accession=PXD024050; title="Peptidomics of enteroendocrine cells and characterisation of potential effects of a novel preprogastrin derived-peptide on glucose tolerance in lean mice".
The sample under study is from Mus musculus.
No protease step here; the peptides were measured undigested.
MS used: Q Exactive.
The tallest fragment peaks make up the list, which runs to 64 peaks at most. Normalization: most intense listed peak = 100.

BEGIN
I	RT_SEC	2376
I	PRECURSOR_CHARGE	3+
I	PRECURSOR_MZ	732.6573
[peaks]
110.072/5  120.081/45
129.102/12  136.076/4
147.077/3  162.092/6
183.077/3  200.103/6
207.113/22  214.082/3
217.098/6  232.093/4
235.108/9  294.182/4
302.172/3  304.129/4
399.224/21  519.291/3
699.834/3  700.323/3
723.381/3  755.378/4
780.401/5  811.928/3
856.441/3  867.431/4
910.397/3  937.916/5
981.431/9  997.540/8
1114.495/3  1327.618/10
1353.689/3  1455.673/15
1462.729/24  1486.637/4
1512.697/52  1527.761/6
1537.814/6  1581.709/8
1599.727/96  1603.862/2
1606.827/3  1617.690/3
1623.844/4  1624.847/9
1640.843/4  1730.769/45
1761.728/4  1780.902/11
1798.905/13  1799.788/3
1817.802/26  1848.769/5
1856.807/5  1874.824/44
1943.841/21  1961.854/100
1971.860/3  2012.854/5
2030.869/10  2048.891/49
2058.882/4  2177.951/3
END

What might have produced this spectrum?
FSSGSMSGGAGRC(+57.02)SSGGFGSRSL
Est. probability: 99%
Also possible: -

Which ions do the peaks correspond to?
120.081 = immonium F; 207.113 = a2; 214.082 = internal SSG-18; 217.098 = b2-18; 232.093 = internal SSG; 235.108 = b2; 304.129 = b3-18; 519.291 = y5; 699.834 = y14^2; 723.381 = y7; 780.401 = y8; 867.431 = y9; 937.916 = y20^2; 981.431 = y21^2; 1114.495 = y11; 1327.618 = y13; 1455.673 = y15; 1512.697 = y16; 1581.709 = y17-18; 1599.727 = y17; 1730.769 = y18; 1799.788 = y19-18; 1817.802 = y19; 1856.807 = y20-18; 1874.824 = y20; 1943.841 = y21-18; 1961.854 = y21; 2030.869 = y22-18; 2048.891 = y22

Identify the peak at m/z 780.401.
m/z 780.401 is labelled y8, which refers to the last 8 residues (GGFGSRSL), charge 1+.